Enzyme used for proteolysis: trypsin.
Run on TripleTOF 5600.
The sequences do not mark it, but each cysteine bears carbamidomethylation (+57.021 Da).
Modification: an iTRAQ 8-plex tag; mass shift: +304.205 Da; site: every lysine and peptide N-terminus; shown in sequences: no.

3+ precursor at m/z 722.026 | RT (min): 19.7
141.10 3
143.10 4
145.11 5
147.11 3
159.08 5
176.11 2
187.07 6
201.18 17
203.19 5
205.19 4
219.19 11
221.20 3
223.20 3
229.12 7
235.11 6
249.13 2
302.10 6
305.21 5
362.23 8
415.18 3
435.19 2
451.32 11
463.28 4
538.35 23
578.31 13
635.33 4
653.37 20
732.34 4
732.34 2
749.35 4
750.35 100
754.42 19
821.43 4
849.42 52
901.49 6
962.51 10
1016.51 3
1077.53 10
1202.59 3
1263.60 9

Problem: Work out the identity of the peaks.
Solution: 451.32 (y1 +K); 538.35 (y2 +S); 653.37 (y3 +D); 754.42 (y4 +T); 901.49 (y5 +F); 1016.51 (y6 +D); 1202.59 (y8 +DA); 362.23 (b1 +G); 463.28 (b2 +T); 578.31 (b3 +D); 635.33 (b4 +G); 750.35 (b5 +D); 849.42 (b6 +V); 962.51 (b7 +I); 1077.53 (b8 +D); 1263.60 (b10 +AD); 732.34 (b5-18); 821.43 (a6); 302.10 (internal-DAD); 415.18 (internal-IDAD); 305.21 (cleaved tag)

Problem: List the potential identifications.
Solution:
1. GTDGDVIDADFTDSK 0.99

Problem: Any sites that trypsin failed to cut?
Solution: It has none.

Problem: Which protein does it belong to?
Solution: Uncharacterized protein (Ahy_B04g069270, A0A444ZC42), residues 690 to 704 (shared; other genes: 1).

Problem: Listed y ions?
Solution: y1, y2, y3, y4, y5, y6 and y8.